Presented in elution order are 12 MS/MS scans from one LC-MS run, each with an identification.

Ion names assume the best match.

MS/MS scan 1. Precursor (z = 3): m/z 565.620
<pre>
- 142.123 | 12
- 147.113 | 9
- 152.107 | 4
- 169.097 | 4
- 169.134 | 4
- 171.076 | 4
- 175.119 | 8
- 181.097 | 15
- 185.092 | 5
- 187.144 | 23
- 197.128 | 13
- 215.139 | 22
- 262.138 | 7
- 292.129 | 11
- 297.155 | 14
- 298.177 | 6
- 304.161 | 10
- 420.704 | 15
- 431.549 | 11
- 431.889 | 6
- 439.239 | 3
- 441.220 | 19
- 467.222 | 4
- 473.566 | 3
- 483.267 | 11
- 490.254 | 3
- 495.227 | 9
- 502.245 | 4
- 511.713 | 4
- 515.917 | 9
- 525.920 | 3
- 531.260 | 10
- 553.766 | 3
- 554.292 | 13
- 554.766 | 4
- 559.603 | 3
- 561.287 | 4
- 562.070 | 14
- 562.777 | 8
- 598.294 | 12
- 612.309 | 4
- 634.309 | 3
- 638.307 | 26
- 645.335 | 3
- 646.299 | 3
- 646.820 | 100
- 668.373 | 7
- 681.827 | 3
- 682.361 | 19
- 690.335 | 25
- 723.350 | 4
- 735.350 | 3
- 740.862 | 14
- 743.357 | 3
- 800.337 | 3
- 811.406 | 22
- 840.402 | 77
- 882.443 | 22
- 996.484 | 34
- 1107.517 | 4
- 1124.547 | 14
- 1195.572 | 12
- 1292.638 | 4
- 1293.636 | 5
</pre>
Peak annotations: y1 +R = 175.12, y2 +E = 304.16, y3 +H = 441.22, y5 +QL = 682.36, y6 +Q(deam) = 811.41, y7 +A = 882.44, y8 +N = 996.48, y9 +Q = 1124.55, y9^2 = 562.78, y10 +A = 1195.57, y10^2 = 598.29, y11 +P = 1292.64, y11^2 = 646.82, y12^2 +S = 690.34, y13^2 +T = 740.86, b2 +LT = 215.14, y9-NH3 = 1107.52, y9-H2O^2 = 553.77, y11-NH3^2 = 638.31, y12-NH3^2 = 681.83, b2-H2O = 197.13, b3-H2O = 298.18, a2 = 187.14, internal PA = 169.10, internal SP = 185.09, internal PAQ = 297.16, y11 M+1 = 1293.64
Assignment: LTTSPAQNAQ(deam)QLHER (confidence 0.95)
Explained intensity: 59%

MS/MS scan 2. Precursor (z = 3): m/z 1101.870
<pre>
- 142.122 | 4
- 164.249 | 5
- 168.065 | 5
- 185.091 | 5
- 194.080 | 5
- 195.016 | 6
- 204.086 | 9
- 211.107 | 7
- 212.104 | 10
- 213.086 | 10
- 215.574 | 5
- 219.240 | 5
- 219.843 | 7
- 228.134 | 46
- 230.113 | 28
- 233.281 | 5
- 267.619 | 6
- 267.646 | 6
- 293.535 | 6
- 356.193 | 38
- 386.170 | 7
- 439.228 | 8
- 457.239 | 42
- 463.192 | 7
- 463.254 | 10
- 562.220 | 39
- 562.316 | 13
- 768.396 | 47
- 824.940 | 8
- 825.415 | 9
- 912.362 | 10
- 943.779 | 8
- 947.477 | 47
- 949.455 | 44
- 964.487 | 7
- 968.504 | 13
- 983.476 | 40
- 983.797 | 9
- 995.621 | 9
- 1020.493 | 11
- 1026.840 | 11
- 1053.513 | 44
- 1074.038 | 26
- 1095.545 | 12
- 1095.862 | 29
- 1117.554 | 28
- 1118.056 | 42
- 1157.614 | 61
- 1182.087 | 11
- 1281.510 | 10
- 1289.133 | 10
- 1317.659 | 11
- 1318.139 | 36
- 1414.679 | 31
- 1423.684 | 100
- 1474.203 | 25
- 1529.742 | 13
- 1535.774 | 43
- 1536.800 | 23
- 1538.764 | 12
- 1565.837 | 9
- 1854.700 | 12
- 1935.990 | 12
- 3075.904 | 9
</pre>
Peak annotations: y5 = 463.25, y10 = 947.48, y12 +PL = 1157.61, y16 = 1535.77, y16^2 = 768.40, y17^2 +L = 824.94, y22^2 = 1074.04, y23^2 +S = 1117.55, y26^2 +SQQ = 1289.13, y29^2 +PDG = 1423.68, y30^2 +T = 1474.20, b2 +VQ = 228.13, b3 +Q = 356.19, b4 +T = 457.24, y29-H2O^2 = 1414.68, b2-NH3 = 211.11, b4-H2O = 439.23, precursor-H2O^3 = 1095.55, precursor-NH3^3 = 1095.86, internal SP = 185.09, internal QT-H2O = 212.10, internal PD = 213.09, internal QT = 230.11, y23^2 M+1 = 1118.06
Assignment: VQQTPDGSQQSPDGTQLPSGHPLPATSQGTASK picked at isotope +1 (confidence 0.90)
Explained intensity: 58%

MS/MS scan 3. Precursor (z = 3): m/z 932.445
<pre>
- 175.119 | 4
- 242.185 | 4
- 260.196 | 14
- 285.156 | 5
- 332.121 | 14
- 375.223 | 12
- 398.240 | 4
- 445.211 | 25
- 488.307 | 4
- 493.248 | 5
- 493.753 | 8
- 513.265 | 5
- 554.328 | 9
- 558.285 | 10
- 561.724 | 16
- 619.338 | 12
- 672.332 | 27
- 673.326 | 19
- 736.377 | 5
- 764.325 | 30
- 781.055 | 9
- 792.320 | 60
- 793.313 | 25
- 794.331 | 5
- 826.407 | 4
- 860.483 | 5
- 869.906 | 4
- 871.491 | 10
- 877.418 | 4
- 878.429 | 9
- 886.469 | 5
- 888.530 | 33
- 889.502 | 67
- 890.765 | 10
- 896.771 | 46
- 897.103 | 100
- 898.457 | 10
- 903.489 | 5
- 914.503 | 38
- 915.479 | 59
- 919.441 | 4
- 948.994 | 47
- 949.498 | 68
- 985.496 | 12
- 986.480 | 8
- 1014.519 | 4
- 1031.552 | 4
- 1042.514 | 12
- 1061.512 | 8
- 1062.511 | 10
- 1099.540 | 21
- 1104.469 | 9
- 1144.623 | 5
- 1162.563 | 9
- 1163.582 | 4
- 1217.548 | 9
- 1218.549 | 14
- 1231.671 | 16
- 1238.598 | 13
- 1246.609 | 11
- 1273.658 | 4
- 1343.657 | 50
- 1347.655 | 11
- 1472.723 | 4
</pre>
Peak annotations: y1 +R = 175.12, y5 = 619.34, y9 = 985.50, y9^2 = 493.25, y10 +G = 1042.51, y11 +G = 1099.54, y12 +F = 1246.61, y13 +P = 1343.66, y13^2 = 672.33, y14^2 +K = 736.38, y19^2 = 948.99, b16^2 = 877.42, y19^2 M+1 = 949.50
Assignment: (ac)-QAFSMYEPGSALKPFGGPPGDELTTR (confidence 0.90)
Explained intensity: 25%

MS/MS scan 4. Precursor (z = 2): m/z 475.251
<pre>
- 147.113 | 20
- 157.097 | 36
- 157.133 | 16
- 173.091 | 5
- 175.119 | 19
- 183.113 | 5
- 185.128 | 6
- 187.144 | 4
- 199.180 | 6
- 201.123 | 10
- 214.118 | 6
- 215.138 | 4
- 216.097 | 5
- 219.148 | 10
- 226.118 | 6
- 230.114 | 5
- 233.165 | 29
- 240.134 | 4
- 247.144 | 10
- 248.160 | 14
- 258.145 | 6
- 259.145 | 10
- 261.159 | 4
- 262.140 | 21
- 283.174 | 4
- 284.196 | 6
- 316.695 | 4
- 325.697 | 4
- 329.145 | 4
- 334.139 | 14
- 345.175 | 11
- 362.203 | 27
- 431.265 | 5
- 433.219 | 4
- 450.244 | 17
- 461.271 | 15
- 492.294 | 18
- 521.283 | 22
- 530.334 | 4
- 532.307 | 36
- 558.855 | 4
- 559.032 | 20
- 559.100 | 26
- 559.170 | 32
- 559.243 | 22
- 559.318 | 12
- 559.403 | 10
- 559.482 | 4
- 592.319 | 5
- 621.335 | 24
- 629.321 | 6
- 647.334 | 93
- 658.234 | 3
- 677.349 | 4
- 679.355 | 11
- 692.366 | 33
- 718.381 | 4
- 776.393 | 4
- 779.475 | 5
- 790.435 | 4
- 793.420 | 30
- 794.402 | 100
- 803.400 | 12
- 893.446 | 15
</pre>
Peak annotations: y1 +K = 147.11, y2 +T = 248.16, y3 +N = 362.20, y4 +V = 461.27, y5 +A = 532.31, y6 +D = 647.33, y7 +F = 794.40, y3-NH3 = 345.18, y5-NH3^2 = 258.15, y6-H2O = 629.32, y7-H2O = 776.39, internal FDA = 334.14
Assignment: (ac)-LFDAVNTK (confidence 0.99)
Explained intensity: 37%

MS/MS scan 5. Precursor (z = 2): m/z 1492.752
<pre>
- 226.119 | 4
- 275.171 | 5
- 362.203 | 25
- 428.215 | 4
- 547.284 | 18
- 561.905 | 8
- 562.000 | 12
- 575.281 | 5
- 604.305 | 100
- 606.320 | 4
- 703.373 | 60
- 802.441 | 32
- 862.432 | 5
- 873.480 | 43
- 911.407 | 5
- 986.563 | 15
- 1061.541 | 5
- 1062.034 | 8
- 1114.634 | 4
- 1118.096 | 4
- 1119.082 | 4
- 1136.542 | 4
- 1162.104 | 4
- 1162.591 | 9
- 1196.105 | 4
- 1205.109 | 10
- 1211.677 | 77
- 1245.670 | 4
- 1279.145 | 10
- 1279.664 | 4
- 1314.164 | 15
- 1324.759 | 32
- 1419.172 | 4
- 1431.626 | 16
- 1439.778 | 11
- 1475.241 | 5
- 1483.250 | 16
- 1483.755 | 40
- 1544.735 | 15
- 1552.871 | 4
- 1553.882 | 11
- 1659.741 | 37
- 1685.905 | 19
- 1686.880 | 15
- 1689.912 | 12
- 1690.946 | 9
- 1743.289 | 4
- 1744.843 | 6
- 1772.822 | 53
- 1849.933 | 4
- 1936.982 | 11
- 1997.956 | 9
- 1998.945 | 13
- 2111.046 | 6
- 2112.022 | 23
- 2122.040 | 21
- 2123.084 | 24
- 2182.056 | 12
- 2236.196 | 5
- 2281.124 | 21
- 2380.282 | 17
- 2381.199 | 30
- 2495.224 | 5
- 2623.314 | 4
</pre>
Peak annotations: y3 +AGK = 275.17, y4 +S = 362.20, y6 +GQ = 547.28, y7 +G = 604.31, y8 +V = 703.37, y9 +V = 802.44, y10 +A = 873.48, y11 +I = 986.56, y12 +Q = 1114.63, y13 +P = 1211.68, y14 +L = 1324.76, y15 +D = 1439.78, y16 +L = 1552.87, y17 +H = 1689.91, y18 +C(cam) = 1849.93, y19 +S = 1936.98, y21 +GQ = 2122.04, y21^2 = 1061.54, y22^2 +I = 1118.10, y24^2 +SS = 1205.11, y26^2 +AF = 1314.16, b4 = 428.22, b5 +F = 575.28, b8 +SSI = 862.43, b13 = 1431.63, b14 +L = 1544.74, b15 +D = 1659.74, b16 +L = 1772.82, b18 +PQ = 1997.96, b19 +I = 2111.05, b20 +A = 2182.06, b21 +V = 2281.12, y24-H2O^2 = 1196.11, precursor-H2O^2 = 1483.25, precursor-NH3^2 = 1483.76, internal PQ = 226.12, y21^2 M+1 = 1062.03, y16 M+1 = 1553.88, b18 M+1 = 1998.95
Assignment: LQDAFSSIGQSC(cam)HLDLPQIAVVGGQSAGK picked at isotope +1 (confidence 0.90)
Explained intensity: 77%

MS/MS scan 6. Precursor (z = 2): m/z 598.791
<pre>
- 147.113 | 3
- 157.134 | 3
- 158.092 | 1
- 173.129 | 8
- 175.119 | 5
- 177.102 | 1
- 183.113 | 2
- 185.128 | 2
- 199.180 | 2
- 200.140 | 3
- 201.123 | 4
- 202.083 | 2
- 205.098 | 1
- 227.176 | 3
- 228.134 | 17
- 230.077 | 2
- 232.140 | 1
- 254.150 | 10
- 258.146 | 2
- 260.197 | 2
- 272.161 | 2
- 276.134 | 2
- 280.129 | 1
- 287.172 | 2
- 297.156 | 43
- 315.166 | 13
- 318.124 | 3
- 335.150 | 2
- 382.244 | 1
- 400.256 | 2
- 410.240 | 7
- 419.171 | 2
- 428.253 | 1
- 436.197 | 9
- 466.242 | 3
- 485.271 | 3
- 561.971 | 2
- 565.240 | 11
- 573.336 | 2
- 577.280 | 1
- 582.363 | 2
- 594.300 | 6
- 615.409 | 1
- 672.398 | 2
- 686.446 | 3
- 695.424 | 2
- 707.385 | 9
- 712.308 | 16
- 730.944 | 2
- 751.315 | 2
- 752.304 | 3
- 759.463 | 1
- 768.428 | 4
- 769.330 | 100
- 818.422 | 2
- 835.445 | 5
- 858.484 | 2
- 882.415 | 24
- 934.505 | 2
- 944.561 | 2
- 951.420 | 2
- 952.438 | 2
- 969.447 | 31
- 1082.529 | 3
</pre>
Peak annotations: y1 +R = 175.12, y2 +C(cam) = 335.15, y3 +T = 436.20, y4 +E = 565.24, y5 +F = 712.31, y6 +G = 769.33, y7 +I = 882.42, y8 +S = 969.45, y9 +L = 1082.53, b2 +(carb)-AL = 228.13, b3 +S = 315.17, b4 +I = 428.25, b5 +G = 485.27, y1-NH3 = 158.09, y2-NH3 = 318.12, y3-NH3 = 419.17, y6-H2O = 751.32, y6-NH3 = 752.30, b3-H2O = 297.16, b4-H2O = 410.24, a2 = 200.14, a3 = 287.17, a4 = 400.26, internal LS-CO = 173.13, internal GF-CO = 177.10, internal LS-H2O = 183.11, internal LS = 201.12, internal GF = 205.10, internal SIG = 258.15
Assignment: (carb)-ALSIGFETC(cam)R (confidence 0.99)
Explained intensity: 78%
Likely co-fragmented peptide: ILVQQFEVQLQQYR (3+, m/z 598.00): b2 = 227.18, y3 = 466.24, b5 = 582.36, y4 = 594.30, y5 = 707.39, y6 = 835.45, y7 = 934.51

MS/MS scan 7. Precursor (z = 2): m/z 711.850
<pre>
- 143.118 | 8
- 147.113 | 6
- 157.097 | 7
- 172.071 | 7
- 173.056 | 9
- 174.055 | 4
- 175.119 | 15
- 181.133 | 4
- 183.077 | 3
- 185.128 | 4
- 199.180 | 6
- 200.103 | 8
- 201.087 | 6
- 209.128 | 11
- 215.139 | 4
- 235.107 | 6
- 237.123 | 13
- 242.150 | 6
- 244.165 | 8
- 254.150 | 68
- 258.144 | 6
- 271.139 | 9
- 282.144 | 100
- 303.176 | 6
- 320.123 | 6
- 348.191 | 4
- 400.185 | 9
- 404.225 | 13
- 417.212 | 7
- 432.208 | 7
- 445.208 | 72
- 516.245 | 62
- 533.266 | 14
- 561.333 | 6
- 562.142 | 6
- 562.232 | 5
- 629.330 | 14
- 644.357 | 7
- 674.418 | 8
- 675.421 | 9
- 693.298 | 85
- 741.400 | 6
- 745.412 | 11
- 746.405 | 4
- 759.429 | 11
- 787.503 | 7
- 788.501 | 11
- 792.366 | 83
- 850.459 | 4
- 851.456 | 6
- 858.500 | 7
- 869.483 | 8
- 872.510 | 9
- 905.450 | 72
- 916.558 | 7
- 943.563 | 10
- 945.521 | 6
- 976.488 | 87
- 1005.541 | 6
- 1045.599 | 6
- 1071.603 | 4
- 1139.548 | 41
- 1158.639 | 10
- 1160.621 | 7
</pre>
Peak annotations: y1 +R = 175.12, y2 +Q = 303.18, y3 +T = 404.23, y4 +E = 533.27, y5 +C(cam) = 693.30, y6 +V = 792.37, y7 +L = 905.45, y8 +A = 976.49, y9 +Y = 1139.55, y4-NH3 = 516.25, internal AL = 185.13, internal YA = 235.11, internal LYA = 348.19
Assignment: (ac)-QLYALVC(cam)ETQR (confidence 0.90)
Explained intensity: 46%

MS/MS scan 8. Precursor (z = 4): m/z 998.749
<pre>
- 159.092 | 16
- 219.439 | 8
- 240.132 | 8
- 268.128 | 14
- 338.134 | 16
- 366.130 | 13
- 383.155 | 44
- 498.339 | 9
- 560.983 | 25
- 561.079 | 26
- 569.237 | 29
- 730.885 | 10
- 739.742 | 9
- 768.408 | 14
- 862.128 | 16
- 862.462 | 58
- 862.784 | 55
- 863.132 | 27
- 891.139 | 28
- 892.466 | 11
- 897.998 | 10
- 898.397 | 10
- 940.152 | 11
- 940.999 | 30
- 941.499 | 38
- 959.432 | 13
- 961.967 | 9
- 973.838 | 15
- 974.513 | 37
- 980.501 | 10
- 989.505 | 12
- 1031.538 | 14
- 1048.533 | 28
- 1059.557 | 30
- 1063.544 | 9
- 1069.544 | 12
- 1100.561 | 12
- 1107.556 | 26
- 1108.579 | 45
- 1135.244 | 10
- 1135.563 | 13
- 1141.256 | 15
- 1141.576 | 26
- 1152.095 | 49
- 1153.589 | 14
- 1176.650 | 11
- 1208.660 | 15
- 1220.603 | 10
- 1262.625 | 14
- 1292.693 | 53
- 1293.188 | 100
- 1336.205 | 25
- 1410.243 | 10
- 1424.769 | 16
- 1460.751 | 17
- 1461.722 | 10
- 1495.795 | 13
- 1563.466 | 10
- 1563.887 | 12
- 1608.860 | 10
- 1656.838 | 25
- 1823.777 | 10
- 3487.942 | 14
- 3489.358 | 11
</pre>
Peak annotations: y16^2 = 892.47, y17^2 +P = 941.00, y20^2 +PTH = 1108.58, y21^2 +S = 1152.10, y21^3 = 768.41, y22^2 +I = 1208.66, y24^2 +PA = 1292.69, y24^3 = 862.13, y25^2 +S = 1336.21, y25^3 = 891.14, y26^3 +F = 940.15, y27^3 +T = 973.84, y28^2 +A = 1495.80, b29^3 = 1048.53, b31^3 +C(cam)T = 1135.56, imm(W) = 159.09, y17^2 M+1 = 941.50, y24^2 M+1 = 1293.19
Assignment: (ac)-EVDWSQNTATFSPAISPTHPGEGLVLRPLC(cam)TADLNR (confidence 0.90)
Explained intensity: 39%

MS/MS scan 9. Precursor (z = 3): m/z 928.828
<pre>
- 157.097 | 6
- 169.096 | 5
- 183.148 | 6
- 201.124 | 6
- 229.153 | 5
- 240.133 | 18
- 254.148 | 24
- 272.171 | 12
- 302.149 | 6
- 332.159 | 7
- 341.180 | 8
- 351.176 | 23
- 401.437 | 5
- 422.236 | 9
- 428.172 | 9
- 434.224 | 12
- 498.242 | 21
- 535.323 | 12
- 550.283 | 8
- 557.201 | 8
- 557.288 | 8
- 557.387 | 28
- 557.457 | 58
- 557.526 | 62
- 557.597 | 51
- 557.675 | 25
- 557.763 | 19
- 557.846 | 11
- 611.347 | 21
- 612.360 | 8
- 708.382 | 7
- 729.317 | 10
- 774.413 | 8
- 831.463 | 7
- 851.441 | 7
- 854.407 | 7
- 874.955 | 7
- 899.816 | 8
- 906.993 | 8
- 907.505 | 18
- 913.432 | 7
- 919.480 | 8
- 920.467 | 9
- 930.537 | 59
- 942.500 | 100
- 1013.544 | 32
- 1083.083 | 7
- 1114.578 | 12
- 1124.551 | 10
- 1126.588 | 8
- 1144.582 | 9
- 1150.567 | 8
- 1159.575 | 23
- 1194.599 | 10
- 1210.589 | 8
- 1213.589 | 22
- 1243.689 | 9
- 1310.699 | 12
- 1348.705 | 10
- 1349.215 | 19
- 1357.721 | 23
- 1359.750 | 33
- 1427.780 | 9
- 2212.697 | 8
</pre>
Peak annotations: y2 +PR = 272.17, y5 +PLE = 611.35, y6 +Y = 774.41, y8 +PA = 942.50, y9 +A = 1013.54, y13 = 1427.78, b5 = 535.32, b8 +PAQ = 831.46, b9 +V = 930.54, b13 = 1357.72, a2 = 183.15, internal APA = 240.13, internal PFG = 302.15, internal PAY = 332.16, internal PPQV = 422.24
Assignment: LPPQVPAQVPSQDPFGLAPAYPLEPR (confidence 0.90)
Explained intensity: 31%

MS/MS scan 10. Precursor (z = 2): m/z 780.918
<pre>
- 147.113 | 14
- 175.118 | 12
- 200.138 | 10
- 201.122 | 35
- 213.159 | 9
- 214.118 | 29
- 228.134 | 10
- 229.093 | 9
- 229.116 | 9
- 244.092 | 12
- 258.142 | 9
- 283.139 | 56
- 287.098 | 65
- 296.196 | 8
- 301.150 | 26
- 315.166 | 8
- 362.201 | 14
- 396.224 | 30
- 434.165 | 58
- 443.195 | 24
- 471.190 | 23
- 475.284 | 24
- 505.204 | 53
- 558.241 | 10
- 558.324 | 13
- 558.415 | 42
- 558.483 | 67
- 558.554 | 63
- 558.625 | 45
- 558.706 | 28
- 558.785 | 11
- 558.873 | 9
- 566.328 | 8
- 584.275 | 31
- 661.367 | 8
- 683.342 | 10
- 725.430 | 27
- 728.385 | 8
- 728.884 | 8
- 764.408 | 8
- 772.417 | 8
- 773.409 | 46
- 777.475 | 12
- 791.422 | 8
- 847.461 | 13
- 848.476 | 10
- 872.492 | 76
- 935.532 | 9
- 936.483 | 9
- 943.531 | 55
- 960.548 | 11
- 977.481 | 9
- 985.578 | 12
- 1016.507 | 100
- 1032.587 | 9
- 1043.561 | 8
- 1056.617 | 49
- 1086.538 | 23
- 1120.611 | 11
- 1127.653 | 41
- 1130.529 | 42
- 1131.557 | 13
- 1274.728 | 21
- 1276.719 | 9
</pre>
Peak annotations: y1 +K = 147.11, y3 +SQ = 362.20, y4 +I = 475.28, y6 +HL = 725.43, y7 +F = 872.49, y8 +A = 943.53, y9 +L = 1056.62, y10 +A = 1127.65, y11 +F = 1274.73, b2 +(carb)-DQ = 287.10, b3 +F = 434.17, b4 +A = 505.20, b9 = 1086.54, y2-NH3 = 258.14
Assignment: (carb)-DQFALAFHLISQK (confidence 0.90)
Explained intensity: 34%

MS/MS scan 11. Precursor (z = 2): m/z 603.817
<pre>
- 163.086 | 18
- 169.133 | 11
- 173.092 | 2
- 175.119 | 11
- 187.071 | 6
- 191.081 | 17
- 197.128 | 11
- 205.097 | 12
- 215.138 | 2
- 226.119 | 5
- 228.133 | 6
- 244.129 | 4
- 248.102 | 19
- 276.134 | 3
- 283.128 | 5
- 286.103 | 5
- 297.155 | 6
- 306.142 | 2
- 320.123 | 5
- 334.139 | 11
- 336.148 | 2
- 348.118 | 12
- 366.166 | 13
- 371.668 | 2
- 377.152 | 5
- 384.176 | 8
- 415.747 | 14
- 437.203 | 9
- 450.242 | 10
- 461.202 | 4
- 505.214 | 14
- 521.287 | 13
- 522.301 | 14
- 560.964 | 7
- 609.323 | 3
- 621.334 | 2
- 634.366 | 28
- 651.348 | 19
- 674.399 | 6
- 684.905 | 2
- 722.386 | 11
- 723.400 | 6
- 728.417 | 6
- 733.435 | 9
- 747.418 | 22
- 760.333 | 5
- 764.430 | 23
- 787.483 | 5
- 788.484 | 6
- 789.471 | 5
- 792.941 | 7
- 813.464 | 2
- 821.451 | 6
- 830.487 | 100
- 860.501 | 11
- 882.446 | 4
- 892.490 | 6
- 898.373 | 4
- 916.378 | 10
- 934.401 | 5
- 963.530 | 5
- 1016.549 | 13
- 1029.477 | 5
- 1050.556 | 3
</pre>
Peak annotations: y1 +R = 175.12, y4 +GFA = 450.24, y5 +A = 521.29, y6 +L = 634.37, y7 +V = 733.44, y8 +P = 830.49, y8^2 = 415.75, y10 +GE = 1016.55, b1 +(carb)-F = 191.08, b2 +G = 248.10, y8-NH3 = 813.46, a1 = 163.09, internal PV-CO = 169.13, internal GE = 187.07, internal PV = 197.13, internal GF = 205.10, internal AGF = 276.13
Assignment: (carb)-FGEPVLAGFAR (confidence 0.99)
Explained intensity: 47%

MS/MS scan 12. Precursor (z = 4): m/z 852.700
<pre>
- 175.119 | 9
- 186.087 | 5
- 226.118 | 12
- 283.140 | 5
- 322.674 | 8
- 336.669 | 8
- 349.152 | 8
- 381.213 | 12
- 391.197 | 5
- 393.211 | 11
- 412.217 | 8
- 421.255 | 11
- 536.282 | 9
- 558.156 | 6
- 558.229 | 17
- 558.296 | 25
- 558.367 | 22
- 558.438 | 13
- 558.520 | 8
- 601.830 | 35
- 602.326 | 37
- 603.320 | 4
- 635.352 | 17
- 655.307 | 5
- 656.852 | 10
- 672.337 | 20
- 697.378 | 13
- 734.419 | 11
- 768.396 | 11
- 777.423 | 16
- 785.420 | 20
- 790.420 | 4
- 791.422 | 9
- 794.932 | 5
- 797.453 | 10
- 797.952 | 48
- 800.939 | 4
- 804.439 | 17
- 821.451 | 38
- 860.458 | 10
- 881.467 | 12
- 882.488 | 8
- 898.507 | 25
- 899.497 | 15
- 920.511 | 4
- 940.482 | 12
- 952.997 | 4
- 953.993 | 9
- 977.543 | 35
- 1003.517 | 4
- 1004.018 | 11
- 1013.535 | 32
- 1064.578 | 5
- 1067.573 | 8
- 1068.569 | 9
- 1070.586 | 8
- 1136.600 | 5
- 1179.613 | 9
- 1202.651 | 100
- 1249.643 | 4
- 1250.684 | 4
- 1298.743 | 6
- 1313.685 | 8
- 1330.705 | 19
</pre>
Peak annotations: y1 +R = 175.12, y3 +FV = 421.26, y4 +D = 536.28, y5 +V = 635.35, y6 +V = 734.42, y7 +S = 821.45, y8 +V = 920.51, y9 +G = 977.54, y11 +PQ = 1202.65, y11^2 = 601.83, y12 +Q = 1330.71, y12-NH3 = 1313.69, y12-H2O^2 = 656.85, y21-NH3^2 = 1136.60, internal PQG = 283.14, internal GQY = 349.15, internal QYV = 391.20
Assignment: (ac)-M(ox)LSQPYLLDPSITLGQYVQPQGVSVVDFVR (confidence 0.90)
Explained intensity: 36%

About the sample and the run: In terms of species, the sample is from Homo sapiens. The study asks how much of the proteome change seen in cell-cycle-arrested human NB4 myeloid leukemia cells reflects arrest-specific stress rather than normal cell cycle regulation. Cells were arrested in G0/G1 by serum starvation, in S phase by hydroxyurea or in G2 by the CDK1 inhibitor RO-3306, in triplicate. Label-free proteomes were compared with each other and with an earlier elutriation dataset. Sample conditions: strain: NB4; material: cells; medium: RPMI-1640; method: label-free nanoLC-MS/MS, Q Exactive, Top10 HCD. Proteins were proteolysed with trypsin. Fragmentation: HCD.